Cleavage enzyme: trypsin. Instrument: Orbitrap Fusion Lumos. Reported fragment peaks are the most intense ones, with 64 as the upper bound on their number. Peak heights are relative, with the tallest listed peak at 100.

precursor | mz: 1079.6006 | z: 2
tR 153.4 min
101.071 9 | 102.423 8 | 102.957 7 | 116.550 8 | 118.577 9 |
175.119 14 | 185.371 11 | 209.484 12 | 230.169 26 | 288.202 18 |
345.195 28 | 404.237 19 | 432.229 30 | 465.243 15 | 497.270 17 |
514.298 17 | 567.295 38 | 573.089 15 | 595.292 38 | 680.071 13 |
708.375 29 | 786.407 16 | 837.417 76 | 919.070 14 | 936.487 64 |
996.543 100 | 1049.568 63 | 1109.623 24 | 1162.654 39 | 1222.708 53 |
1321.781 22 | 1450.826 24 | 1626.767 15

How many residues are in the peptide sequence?
Number of residues: 17.

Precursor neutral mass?
In daltons, 2157.187, from (m/z − 1.00728) × 2.

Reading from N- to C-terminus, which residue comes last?
That is arginine (R).

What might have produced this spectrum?
(+229.16)-DSYIEVLLPLGSQPELR (0.99)

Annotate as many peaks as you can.
y1: 175.119
y2: 288.202
y4: 514.298
y7: 786.407
y9: 996.543
y10: 1109.623
y11: 1222.708
y12: 1321.781
y13: 1450.826
b1: 345.195
b2: 432.229
b3: 595.292
b4: 708.375
b5: 837.417
b6: 936.487
b7: 1049.568
b8: 1162.654
y4-NH3: 497.270
a2: 404.237
a3: 567.295
imm(Q): 101.071
cleaved tag: 230.169